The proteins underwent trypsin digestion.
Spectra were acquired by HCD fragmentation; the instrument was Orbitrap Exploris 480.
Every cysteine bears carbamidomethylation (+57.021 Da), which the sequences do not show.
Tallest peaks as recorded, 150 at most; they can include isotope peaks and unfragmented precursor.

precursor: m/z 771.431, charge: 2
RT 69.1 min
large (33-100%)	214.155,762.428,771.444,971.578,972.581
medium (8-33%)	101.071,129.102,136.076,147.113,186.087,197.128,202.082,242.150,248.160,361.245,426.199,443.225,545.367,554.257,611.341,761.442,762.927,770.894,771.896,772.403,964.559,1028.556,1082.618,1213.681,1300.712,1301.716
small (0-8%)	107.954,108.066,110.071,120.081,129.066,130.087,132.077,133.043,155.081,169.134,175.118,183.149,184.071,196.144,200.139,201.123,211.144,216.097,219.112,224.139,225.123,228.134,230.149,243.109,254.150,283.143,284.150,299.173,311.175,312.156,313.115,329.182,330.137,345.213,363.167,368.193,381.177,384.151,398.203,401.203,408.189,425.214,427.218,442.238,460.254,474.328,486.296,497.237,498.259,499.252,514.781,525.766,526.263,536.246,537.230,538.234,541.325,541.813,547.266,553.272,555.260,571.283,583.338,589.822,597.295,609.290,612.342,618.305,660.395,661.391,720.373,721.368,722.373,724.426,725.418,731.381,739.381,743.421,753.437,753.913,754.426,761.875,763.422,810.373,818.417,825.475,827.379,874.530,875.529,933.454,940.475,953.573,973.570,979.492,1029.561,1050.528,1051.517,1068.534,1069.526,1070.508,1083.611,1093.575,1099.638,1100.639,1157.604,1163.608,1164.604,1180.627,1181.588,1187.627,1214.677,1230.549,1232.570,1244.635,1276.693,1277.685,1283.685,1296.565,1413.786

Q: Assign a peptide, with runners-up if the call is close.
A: QLSNQPLTDAIITK, confident, 99%

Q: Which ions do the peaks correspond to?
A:
101.071  a1
129.102  y1-18
130.087  y1-17
147.113  y1
183.149  internal PL-28
184.071  internal SN-18
201.123  internal LS
202.082  internal SN
211.144  internal PL
214.155  a2
224.139  b2-18
225.123  b2-17
230.149  y2-18
242.150  b2
243.109  internal NQ
248.160  y2
311.175  b3-18
312.156  b3-17
329.182  b3
361.245  y3
401.203  internal LTDA
425.214  b4-18
426.199  b4-17
427.218  internal PLTD
443.225  b4
474.328  y4
486.296  y9^2
498.259  internal PLTDA
541.813  y10-17^2
545.367  y5
553.272  b5-18
554.257  b5-17
555.260  b5-17 13C
571.283  b5
611.341  internal PLTDAI
612.342  internal PLTDAI 13C
660.395  y6
761.442  y7
762.428  prec-18^2
762.927  prec-18^2 13C
763.422  prec-18^2 13C2
874.530  y8
875.529  y8 13C
953.573  y9-18
971.578  y9
972.581  y9 13C
979.492  b9-18
1050.528  b10-18
1068.534  b10
1082.618  y10-17
1099.638  y10
1100.639  y10 13C
1163.608  b11-18
1164.604  b11-18 13C
1213.681  y11
1214.677  y11 13C
1276.693  b12-18
1283.685  y12-17
1300.712  y12
1301.716  y12 13C
1413.786  y13
Looks chimeric with: ANLSEPISLAPM[Oxidation]QR, charge 2, m/z 771.90; its peaks: y1 175.118, b2 186.087, b3 299.173, y4 547.266, y5 618.305, y7 818.417, y9 1028.556, y10 1157.604, y11 1244.635